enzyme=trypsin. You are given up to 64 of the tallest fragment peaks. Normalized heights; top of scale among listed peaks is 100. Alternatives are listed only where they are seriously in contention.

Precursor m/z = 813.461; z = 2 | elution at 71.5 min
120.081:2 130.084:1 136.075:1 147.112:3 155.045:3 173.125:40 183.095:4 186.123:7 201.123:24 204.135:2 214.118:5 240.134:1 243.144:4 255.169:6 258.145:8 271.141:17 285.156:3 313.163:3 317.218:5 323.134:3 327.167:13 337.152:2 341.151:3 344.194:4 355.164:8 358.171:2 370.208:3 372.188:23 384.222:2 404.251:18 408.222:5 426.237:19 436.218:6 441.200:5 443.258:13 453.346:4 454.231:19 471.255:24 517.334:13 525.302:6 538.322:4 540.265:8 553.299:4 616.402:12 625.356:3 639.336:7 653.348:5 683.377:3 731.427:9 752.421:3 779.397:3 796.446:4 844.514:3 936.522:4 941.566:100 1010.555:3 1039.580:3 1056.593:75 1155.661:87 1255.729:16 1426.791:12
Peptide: SLGNVVDPLDVISGIK (prob. 98%)
Matched intensity: 71%
Bond coverage: 13 of 15
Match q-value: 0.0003
Measured neutral mass: 1624.907 Da
Residues whose order the peaks leave open: S1-L2, G14-I15
Assignments: y1 147.112, y3 317.218, y4 404.251, y5 517.334, y6 616.402, y7 731.427, y8 844.514, y9 941.566, y10 1056.593, y11 1155.661, b2 201.123, b3 258.145, b4 372.188, b5 471.255, b3-H2O 240.134, b4-NH3 355.164, b5-NH3 454.231, b6-NH3 553.299, a4 344.194, a5 443.258, int NV-CO 186.123, int NV 214.118, int GNV 271.141, int LGN 285.156, int GNVV 370.208, int LGNV 384.222, int DPLD 441.200, int PLDVI 538.322, int PLDVIS 625.356